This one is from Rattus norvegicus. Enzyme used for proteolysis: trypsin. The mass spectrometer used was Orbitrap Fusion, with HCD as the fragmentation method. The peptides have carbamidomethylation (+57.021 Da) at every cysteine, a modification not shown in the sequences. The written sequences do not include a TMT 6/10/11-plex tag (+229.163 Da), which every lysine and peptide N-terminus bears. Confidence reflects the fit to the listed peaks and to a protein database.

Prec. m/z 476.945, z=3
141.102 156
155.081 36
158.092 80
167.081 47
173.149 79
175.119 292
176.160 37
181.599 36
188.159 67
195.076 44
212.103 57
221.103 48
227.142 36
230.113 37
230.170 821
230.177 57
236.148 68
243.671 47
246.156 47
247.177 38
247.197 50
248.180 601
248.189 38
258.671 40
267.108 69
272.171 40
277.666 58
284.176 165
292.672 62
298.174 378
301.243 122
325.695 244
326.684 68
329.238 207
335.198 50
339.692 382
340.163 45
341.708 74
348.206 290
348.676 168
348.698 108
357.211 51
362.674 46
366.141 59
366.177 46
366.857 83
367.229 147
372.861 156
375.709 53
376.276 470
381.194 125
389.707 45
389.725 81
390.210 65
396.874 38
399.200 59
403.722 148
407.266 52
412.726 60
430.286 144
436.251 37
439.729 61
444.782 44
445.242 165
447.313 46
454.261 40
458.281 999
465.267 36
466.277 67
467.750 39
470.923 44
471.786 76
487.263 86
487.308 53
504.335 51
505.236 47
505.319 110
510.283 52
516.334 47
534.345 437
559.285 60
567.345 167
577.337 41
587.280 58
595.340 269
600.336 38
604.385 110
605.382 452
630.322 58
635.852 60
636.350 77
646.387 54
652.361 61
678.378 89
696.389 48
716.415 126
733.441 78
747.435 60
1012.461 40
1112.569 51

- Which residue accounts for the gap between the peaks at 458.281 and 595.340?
  The spacing comes out at 137.059. That corresponds to histidine (H), residue mass 137.059.

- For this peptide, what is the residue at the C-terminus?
  Lysine, K.

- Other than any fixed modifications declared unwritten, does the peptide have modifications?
  No, none to report.

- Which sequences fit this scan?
  1. VEHTQAGTK | almost certain, 99%

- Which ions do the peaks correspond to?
  212.103 (internal-TQ-H2O); 230.113 (internal-TQ); 230.170 (intact tag); 258.671 (y3-H2O 2+); 267.108 (internal-EH); 298.174 (b3 2+); 301.243 (a1); 329.238 (b1); 339.692 (b4-H2O 2+); 348.698 (b4 2+); 376.276 (y1); 403.722 (b5-H2O 2+); 412.726 (b5 2+); 430.286 (a2); 439.729 (b6-NH3 2+); 458.281 (b2); 467.750 (b7-H2O 2+); 516.334 (y3-H2O); 534.345 (y3); 567.345 (a3); 595.340 (b3); 605.382 (y4); 678.378 (b4-H2O); 696.389 (b4); 716.415 (y5-NH3); 733.441 (y5)

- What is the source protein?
  Glycogen phosphorylase, liver form (Pygl, P09811), residues 207 to 215.

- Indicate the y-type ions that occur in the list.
  y1, y3, y4 and y5.

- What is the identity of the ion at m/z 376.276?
  Peak m/z 376.276 -> y1: the last residue (K), charge 1+.

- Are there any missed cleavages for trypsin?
  No site was missed.